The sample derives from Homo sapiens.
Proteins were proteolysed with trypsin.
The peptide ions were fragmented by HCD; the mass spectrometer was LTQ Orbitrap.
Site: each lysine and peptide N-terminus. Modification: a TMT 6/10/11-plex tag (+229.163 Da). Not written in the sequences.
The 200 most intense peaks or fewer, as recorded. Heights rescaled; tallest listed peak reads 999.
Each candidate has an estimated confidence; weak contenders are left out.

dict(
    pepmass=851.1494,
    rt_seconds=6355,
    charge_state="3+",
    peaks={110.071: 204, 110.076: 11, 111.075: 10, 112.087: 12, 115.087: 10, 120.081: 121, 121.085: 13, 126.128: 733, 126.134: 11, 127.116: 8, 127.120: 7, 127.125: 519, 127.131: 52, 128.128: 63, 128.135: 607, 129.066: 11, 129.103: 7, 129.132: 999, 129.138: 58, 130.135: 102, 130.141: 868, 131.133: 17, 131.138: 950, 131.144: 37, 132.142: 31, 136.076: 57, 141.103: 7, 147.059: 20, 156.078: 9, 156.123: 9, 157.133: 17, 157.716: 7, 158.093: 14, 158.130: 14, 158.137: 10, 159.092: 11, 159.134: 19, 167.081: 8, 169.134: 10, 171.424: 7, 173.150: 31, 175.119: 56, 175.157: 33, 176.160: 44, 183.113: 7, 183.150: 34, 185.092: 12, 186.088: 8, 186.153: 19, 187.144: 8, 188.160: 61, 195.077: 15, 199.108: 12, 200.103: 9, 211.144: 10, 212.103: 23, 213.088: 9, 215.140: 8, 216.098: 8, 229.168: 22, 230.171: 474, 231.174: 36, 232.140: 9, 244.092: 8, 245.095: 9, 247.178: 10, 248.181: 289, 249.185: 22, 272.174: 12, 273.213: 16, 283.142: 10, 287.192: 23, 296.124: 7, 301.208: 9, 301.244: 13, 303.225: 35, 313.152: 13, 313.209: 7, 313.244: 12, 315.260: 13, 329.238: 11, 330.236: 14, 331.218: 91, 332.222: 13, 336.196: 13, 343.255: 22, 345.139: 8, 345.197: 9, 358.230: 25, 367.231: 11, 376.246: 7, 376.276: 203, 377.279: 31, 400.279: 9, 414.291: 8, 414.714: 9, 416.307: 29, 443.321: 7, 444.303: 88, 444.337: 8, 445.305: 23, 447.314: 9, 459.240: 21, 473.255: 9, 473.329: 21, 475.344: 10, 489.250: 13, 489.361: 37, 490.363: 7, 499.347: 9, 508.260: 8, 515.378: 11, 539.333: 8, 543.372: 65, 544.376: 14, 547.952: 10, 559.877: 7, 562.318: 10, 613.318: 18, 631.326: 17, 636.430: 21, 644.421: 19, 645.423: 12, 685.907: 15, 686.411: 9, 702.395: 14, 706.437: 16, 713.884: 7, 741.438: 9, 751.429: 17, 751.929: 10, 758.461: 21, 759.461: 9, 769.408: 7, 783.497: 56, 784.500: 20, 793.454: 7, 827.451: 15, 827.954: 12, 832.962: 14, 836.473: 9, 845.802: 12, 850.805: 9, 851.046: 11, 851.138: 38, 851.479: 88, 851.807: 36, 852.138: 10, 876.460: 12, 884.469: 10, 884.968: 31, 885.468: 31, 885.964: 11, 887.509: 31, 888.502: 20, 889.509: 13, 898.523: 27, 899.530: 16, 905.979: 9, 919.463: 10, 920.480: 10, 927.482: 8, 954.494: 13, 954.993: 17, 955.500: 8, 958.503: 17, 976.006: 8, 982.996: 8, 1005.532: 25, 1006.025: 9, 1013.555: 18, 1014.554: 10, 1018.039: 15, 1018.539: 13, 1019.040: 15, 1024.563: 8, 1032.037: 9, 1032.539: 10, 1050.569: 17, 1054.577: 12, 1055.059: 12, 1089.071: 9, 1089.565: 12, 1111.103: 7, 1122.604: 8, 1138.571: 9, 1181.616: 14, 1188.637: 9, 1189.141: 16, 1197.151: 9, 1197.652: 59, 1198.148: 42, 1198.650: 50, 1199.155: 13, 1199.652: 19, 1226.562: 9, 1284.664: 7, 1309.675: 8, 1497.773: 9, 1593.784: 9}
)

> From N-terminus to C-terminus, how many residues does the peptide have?
Number of residues: 15.

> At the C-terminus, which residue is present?
The residue is lysine (K).

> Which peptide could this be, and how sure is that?
TIVTNEYMKDDFFIK (good, 90%)

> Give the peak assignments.
y1 376.276, y2 489.361, y3 636.430, y4 783.497, y5 898.523, y6 1013.555, y7(2+) 685.907, y8(2+) 751.429, y9(2+) 832.962, y11(2+) 954.494, y14(2+) 1111.103, b1 331.218, b2 444.303, b3 543.372, b4 644.421, b5 758.461, b6 887.509, b7 1050.569, b8 1181.616, b10(2+) 827.451, b11(2+) 884.968, b12(2+) 958.503, b13(2+) 1032.037, b5-17 741.438, b11-17(2+) 876.460, a1 303.225, a2 416.307, a3 515.378, parent(3+) 851.138, int TNE 345.139, F immonium 120.081, Y immonium 136.076, tag ion 230.171, tag reporter 126.128, tag reporter 126.134, tag reporter 127.120, tag reporter 127.125, tag reporter 127.131, tag reporter 128.128, tag reporter 128.135, tag reporter 129.132, tag reporter 129.138, tag reporter 130.135, tag reporter 130.141, tag reporter 131.133, tag reporter 131.138, tag reporter 131.144, F immonium isotope 121.085, tag reporter isotope 132.142, tag ion isotope 231.174, b1 isotope 332.222, y1 isotope 377.279, b2 isotope 445.305, y2 isotope 490.363, b3 isotope 544.376, b4 isotope 645.423, y7(2+) isotope 686.411, y8(2+) isotope 751.929, b5 isotope 759.461, y4 isotope 784.500, b10(2+) isotope 827.954, parent(3+) isotope 851.479, parent(3+) 2nd isotope 851.807, parent(3+) 3rd isotope 852.138, b11(2+) isotope 885.468, b11(2+) 2nd isotope 885.964, y5 isotope 899.530, y11(2+) isotope 954.993, y11(2+) 2nd isotope 955.500, y6 isotope 1014.554, b13(2+) isotope 1032.539

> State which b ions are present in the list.
b1, b2, b3, b4, b5, b6, b7, b8, b10, b11, b12 and b13.